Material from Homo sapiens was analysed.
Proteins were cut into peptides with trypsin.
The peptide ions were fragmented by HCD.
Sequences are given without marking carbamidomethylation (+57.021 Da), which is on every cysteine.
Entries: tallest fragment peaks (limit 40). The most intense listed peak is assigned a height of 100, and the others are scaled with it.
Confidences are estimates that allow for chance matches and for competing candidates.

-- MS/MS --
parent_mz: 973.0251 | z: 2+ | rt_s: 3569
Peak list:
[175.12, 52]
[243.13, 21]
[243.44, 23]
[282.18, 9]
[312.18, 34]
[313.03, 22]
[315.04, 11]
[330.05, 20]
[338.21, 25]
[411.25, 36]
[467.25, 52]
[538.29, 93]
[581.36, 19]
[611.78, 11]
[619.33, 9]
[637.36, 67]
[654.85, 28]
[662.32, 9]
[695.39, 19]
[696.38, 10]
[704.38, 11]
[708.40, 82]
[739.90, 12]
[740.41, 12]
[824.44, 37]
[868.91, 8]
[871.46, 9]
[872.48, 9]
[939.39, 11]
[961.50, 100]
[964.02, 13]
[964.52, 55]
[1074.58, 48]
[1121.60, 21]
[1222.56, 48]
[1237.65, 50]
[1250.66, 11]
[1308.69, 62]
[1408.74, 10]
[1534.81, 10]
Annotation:
175.12,y1
243.13,internal-LE
312.18,y2
338.21,b3
411.25,y3
467.25,b4
538.29,b5
581.36,y5
619.33,y10^2+
637.36,b6
654.85,y11^2+
695.39,y6
704.38,y12^2+
708.40,b7
739.90,y13^2+
824.44,y7
871.46,b8
961.50,y8
964.02,p-H2O^2+
1074.58,y9
1121.60,b10
1237.65,y10
1250.66,b11
1308.69,y11
1534.81,b14
Top hit: (pyro)-QILEAVAYLHENGIVHR (very strong)
Molecular formula: C88H137N25O25; Monoisotopic mass: 1944.0217 Da; Backbone bonds with an ion: 13 of 16; From protein: Calcium/calmodulin-dependent protein kinase type IV (CAMK4, Q16566); Order taken from the database: Q1-L3, G13-I14